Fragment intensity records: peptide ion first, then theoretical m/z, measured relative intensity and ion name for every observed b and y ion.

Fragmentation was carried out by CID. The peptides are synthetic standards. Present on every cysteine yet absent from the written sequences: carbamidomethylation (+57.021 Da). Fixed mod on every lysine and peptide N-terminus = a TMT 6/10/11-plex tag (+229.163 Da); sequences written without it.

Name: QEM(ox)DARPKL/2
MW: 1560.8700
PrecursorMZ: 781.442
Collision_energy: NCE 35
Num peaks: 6
487.271 1 b2
586.413 3 y3
715.895 1 b8++
749.334 100 b4
813.551 17 y5
976.472 1 b6

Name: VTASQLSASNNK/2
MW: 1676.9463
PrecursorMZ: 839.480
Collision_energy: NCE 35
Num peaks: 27
329.239 20 b1
376.276 67 y1
425.235 2 y6++
430.286 35 b2
481.777 7 y7++
490.319 22 y2
501.323 37 b3
545.806 7 y8++
588.355 37 b4
589.322 2 y9++
604.362 35 y3
624.841 7 y10++
675.365 9 y11++
691.394 74 y4
716.414 72 b5
762.431 74 y5
849.463 100 y6
916.530 33 b7
962.547 76 y7
987.567 24 b8
1074.599 20 b9
1090.605 20 y8
1177.637 30 y9
1188.642 4 b10
1248.675 26 y10
1302.685 26 b11
1349.722 70 y11

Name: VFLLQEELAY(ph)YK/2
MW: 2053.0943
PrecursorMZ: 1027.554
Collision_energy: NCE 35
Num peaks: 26
329.239 27 b1
376.276 46 y1
476.307 60 b2
539.339 55 y2
589.391 100 b3
612.791 1 y7++
702.475 97 b4
733.362 7 y9++
782.369 67 y3
789.905 3 y10++
830.534 74 b5
853.406 96 y4
863.439 10 y11++
959.576 95 b6
966.490 89 y5
1088.619 87 b7
1095.532 16 y6
1201.703 80 b8
1224.575 20 y7
1272.740 69 b9
1352.634 3 y8
1465.718 53 y9
1515.770 42 b10
1578.802 25 y10
1678.833 24 b11
1725.870 45 y11

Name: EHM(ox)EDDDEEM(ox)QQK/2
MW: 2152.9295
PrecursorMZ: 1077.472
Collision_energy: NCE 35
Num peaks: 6
887.377 60 b5
1002.404 80 b6
1037.513 100 y6
1117.431 60 b7
1152.540 60 y7
1267.567 60 y8

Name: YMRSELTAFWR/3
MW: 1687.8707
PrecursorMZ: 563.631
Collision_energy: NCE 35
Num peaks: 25
175.119 9 y1
340.679 18 y5++
361.198 6 y2
384.207 6 b4++
393.234 9 b1
448.729 24 b5++
461.743 2 y7++
505.259 9 y8++
508.267 17 y3
524.274 10 b2
555.794 7 b7++
579.304 20 y4
583.309 5 y9++
591.313 42 b8++
648.830 8 y10++
664.847 100 b9++
680.375 41 b3
757.887 26 b10++
767.407 78 b4
793.436 26 y6
896.450 2 b5
922.478 4 y7
1009.534 9 b6
1181.619 3 b8
1328.687 6 b9